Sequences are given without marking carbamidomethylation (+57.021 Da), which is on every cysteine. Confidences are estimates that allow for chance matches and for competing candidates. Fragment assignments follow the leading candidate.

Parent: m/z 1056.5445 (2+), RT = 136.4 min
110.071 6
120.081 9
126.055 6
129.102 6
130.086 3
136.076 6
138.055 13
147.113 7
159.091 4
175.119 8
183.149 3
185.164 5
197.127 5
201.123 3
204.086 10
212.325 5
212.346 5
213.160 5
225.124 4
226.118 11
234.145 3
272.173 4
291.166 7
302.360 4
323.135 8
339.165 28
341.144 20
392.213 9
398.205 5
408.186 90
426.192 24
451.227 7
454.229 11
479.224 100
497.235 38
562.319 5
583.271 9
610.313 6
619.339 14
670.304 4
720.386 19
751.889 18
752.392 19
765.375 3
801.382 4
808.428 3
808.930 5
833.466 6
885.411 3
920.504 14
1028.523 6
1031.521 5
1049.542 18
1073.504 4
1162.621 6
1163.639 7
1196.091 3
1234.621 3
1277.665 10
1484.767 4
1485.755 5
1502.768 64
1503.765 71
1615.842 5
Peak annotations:
- 129.102: y1-H2O
- 130.086: y1-NH3
- 147.113: y1
- 197.127: a2
- 201.123: internal SL
- 225.124: b2
- 226.118: internal PQ
- 234.145: y2
- 291.166: y3
- 339.165: b3
- 341.144: internal PQD
- 392.213: y4
- 398.205: a4
- 408.186: b4-H2O
- 426.192: b4
- 454.229: internal LPQD
- 479.224: b5-H2O
- 497.235: b5
- 562.319: y6
- 583.271: internal PQDIE
- 610.313: b6
- 619.339: y7
- 670.304: internal PQDIES
- 720.386: y8
- 751.889: y15^2+
- 752.392: y15^2+ M+1
- 808.428: y16^2+
- 808.930: y16^2+ M+1
- 833.466: y9
- 920.504: y10
- 1031.521: y11-H2O
- 1049.542: y11
- 1162.621: y12
- 1163.639: y12 M+1
- 1277.665: y13
- 1484.767: y15-H2O
- 1485.755: y15-NH3
- 1502.768: y15
- 1503.765: y15 M+1
- 1615.842: y16
Peptide candidates: {"[-17.0265]-QLNSALPQDIESLTGGLTGSK": 0.99}
Formula: C90H150N24O34 | Theoretical neutral mass: 2111.0746 Da | Mass error: -0.1 ppm | Explained intensity: 84% | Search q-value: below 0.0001 | Observed mass: 2111.074 Da | Order taken from the database: Q1-L2, P7-Q8, G16-L17

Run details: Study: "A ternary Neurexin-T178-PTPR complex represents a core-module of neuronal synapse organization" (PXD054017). Species in the dataset: Mus musculus and Rattus norvegicus. Sample conditions: material: brain membrane fraction; treatment: none (input membranes); method: Q Exactive HF-X, HCD top25. Proteins were cut into peptides with trypsin. Spectra were acquired by HCD fragmentation.